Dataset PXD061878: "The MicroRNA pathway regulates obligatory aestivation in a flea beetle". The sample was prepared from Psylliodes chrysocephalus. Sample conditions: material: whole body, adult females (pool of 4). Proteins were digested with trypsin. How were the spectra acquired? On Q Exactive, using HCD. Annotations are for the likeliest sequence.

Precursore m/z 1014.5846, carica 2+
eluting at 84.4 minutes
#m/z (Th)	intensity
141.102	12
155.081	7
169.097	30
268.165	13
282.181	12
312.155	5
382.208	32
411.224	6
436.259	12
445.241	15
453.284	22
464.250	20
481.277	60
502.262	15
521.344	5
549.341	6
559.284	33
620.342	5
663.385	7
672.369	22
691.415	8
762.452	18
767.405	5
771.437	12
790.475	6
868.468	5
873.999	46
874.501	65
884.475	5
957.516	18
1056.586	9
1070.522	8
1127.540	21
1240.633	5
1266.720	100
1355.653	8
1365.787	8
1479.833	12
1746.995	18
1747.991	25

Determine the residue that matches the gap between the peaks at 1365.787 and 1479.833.
The spacing comes out at 114.046. That corresponds to asparagine (N), residue mass 114.043.

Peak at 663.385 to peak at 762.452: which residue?
A gap of 99.067 fits valine (V), residue mass 99.068.

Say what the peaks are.
445.241 = y5, 502.262 = y6 +G, 559.284 = y7 +G, 672.369 = y8 +L, 771.437 = y9 +V, 957.516 = y10 +W, 1056.586 = y11 +V, 1266.720 = y13 +PI, 1365.787 = y14 +V, 1479.833 = y15 +N, 1746.995 = y18 +PGL, 873.999 = y18++, 169.097 = b2 +AP, 282.181 = b3 +I, 436.259 = b5 +PG, 549.341 = b6 +L, 663.385 = b7 +N, 762.452 = b8 +V, 141.102 = a2, 521.344 = a6, 155.081 = internal-PG, 268.165 = internal-IPG, 382.208 = internal-PGLN, 481.277 = internal-PGLNV, 874.501 = y18++ isotope, 1747.991 = y18 isotope

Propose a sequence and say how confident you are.
APIPGLNVPIVWVLGGPGSGK
Probability: 0.99

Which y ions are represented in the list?
y5, y6, y7, y8, y9, y10, y11, y13, y14, y15 and y18.

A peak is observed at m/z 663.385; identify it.
Peak m/z 663.385 -> b7: the first 7 residues (APIPGLN), charge 1+.

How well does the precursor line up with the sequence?
Error -1.1 ppm vs. calculated m/z 1014.5857.